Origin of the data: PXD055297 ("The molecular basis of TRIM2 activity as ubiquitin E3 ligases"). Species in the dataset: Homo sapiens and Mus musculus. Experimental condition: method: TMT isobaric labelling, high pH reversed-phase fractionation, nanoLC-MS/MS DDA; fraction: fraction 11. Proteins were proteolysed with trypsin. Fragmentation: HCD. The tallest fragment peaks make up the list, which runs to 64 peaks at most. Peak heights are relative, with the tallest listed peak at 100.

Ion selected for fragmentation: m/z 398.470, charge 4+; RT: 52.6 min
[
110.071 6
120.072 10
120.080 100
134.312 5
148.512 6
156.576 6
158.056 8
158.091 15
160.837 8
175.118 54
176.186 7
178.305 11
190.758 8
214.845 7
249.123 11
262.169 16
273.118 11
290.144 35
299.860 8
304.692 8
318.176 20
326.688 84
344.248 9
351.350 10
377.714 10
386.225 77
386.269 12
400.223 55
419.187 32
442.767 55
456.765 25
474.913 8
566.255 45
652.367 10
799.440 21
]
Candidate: [+229.1629]-RHEFLIFEDR
P(correct): 99%
Modified residues: a TMT 6/10/11-plex tag on the N-terminus | Share of listed intensity explained: 67% | Backbone bonds with an ion: 9 of 9 | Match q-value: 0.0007 | Species: Mus musculus
Fragment assignments:
  175.118 y1+
  290.144 y2+
  419.187 y3+
  566.255 y4+
  386.269 b1+
  262.169 b2++
  652.367 b3+
  326.688 b3++
  799.440 b4+
  400.223 b4++
  456.765 b5++
  158.091 y1-NH3+
  273.118 y2-NH3+
  318.176 b3-NH3++
  110.071 immonium H
  120.080 immonium F